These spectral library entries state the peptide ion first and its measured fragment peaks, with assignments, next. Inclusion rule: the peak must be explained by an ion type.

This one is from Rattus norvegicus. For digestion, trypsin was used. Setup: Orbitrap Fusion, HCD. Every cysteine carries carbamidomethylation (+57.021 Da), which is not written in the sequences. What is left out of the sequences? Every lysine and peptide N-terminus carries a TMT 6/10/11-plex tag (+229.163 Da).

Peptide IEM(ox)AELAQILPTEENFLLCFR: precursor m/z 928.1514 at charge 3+
120.081,235 = imm(F)
171.113,79 = internal-PT-CO
175.119,178 = y1
181.097,65 = internal-PT-H2O
183.149,125 = internal-LP-CO
199.108,81 = internal-PT
200.103,109 = internal-AQ
201.087,77 = internal-AE
211.144,82 = internal-LP
214.155,66 = internal-QI-CO
230.170,594 = tag ion
242.150,39 = internal-QI
243.134,47 = internal-EL
244.093,48 = internal-EN
280.111,55 = internal-CF-CO
308.107,42 = internal-CF
310.140,89 = internal-PTE-H2O
313.187,42 = internal-LAQ
315.259,150 = a1
322.187,80 = y2
328.150,68 = internal-PTE
343.255,168 = b1
375.203,60 = internal-NFL
391.161,44 = internal-ENF
444.303,95 = a2
457.193,104 = internal-PTEE
465.192,98 = y3-NH3
472.298,228 = b2
482.218,132 = y3
555.334,62 = b3-CH4SO
571.236,50 = internal-PTEEN
595.302,151 = y4
619.333,358 = b3
626.373,81 = b4-CH4SO
662.373,42 = a4
690.370,419 = b4
708.388,102 = y5
718.304,80 = internal-PTEENF
755.414,492 = b5-CH4SO
791.417,88 = a5
819.413,999 = b5
855.455,80 = y6
868.498,195 = b6-CH4SO
904.501,58 = a6
932.497,373 = b6
939.536,228 = b7-CH4SO
952.469,40 = y7-NH3
969.498,148 = y7
1003.533,323 = b7
1067.595,223 = b8-CH4SO
1098.538,164 = y8
1131.593,242 = b8
1180.680,40 = b9-CH4SO
1227.581,43 = y9
1244.679,45 = b9
1328.627,80 = y10
1407.672,41 = y11-H2O
1408.663,54 = y11-NH3
1425.682,486 = y11
1538.768,60 = y12
Posterior probability: 99%

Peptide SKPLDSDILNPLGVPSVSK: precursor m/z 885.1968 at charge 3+
157.097,16 = internal-GV
167.081,27 = internal-PS-H2O
183.149,81 = internal-PL-CO
185.092,22 = internal-PS
211.144,40 = internal-PL
230.170,230 = tag ion
268.166,114 = internal-PLG
317.202,20 = b1
337.734,38 = b2²⁺
367.234,17 = internal-PLGV
376.277,82 = y1
382.209,15 = internal-NPLG
442.802,26 = b4²⁺
445.297,19 = y2-H2O
463.308,141 = y2
500.316,230 = b5²⁺
528.230,19 = internal-PLDSD
543.832,32 = b6²⁺
562.377,60 = y3
592.341,52 = b7-H2O²⁺
601.346,999 = b7²⁺
646.466,34 = a2
649.409,82 = y4
656.452,10 = b2-H2O
657.888,190 = b8²⁺
674.461,68 = b2
714.430,80 = b9²⁺
728.451,19 = y5-H2O
746.462,355 = y5
762.939,17 = b10-NH3²⁺
771.451,114 = b10²⁺
845.528,18 = y6
902.550,44 = y7
999.624,76 = b5
1015.634,10 = y8
1112.687,28 = y9
1201.683,145 = b7
1314.766,24 = b8
1427.850,11 = b9
1541.895,23 = b10
Posterior probability: 99%

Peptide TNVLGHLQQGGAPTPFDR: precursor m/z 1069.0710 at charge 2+
120.081,50 = imm(F)
158.092,88 = y1-NH3
167.093,107 = internal-GH-CO
171.113,68 = internal-LG
175.119,693 = y1
181.097,54 = internal-PT-H2O
195.088,240 = internal-GH
199.108,59 = internal-PT
217.133,242 = internal-PF-CO
223.155,86 = internal-HL-CO
230.170,756 = tag ion
242.150,36 = internal-LQ
245.128,107 = internal-PF
251.150,133 = internal-HL
263.102,44 = internal-FD
273.119,117 = y2-NH3
290.146,49 = y2
303.223,195 = a1
308.172,310 = internal-LGH
314.146,52 = internal-QQG
331.218,341 = b1
360.155,245 = internal-PFD
379.209,50 = internal-HLQ
417.266,230 = a2
420.188,92 = y3-NH3
421.256,51 = internal-LGHL
436.230,87 = internal-GHLQ
445.261,999 = b2
507.267,41 = internal-HLQQ
516.334,833 = a3
517.240,342 = y4-NH3
534.267,273 = y4
544.329,649 = b3
558.256,35 = internal-PTPFD
629.418,69 = a4
657.413,322 = b4
714.434,487 = b5
715.338,61 = y6-NH3
732.366,122 = y6
803.402,36 = y7
823.498,192 = a6
851.492,255 = b6
860.426,36 = y8
917.446,90 = y9
918.448,94 = y9 M+1
964.578,83 = b7
1028.487,34 = y10-NH3
1045.507,35 = y10
1173.560,64 = y11
1174.565,74 = y11 M+1
1286.648,37 = y12
1480.722,61 = y14
Posterior probability: 99%